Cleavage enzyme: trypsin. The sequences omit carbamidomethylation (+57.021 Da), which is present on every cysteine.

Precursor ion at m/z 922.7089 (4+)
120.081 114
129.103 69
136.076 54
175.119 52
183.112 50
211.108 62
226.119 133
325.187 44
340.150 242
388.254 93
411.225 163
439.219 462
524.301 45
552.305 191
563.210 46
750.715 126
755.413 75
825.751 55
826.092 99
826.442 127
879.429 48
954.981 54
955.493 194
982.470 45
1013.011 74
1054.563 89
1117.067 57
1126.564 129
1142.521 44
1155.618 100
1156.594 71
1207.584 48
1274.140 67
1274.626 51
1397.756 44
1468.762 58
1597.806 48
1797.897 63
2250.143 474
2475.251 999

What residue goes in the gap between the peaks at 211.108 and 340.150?
A difference of 129.042 is observed; it matches glutamate (E), residue mass 129.043.

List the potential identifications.
1. [Gln->pyro-Glu]-QVEVIVDTGAM[Oxidation]APGAPQVQAEEAELTVEAGHTATLR (secure, 99%)

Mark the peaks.
y1+ 175.119; y7+ 755.413; y8+ 826.442; y9+ 955.493; y10+ 1054.563; y11+ 1155.618; y13+ 1397.756; y14+ 1468.762; y15+ 1597.806; y17+ 1797.897; y19++ 1013.011; y21+ 2250.143; y21+++ 750.715; y24+ 2475.251; y24+++ 825.751; b2+ 211.108; b3+ 340.150; b4+ 439.219; b5+ 552.305; b11+ 1142.521; y18-NH3++ 954.981; y21-NH3++ 1117.067; a2+ 183.112; a4+ 411.225; int(PQ) 226.119; int(PQV) 325.187; y24+++ iso1 826.092

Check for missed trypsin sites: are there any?
Count: 0.

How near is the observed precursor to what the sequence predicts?
Calculation gives m/z 922.7097, hence an error of -0.9 ppm.

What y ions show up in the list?
y1, y7, y8, y9, y10, y11, y13, y14, y15, y17, y19, y21 and y24.

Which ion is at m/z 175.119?
The peak at m/z 175.119 is the ion y1+, which here means the last residue (R), charge 1+.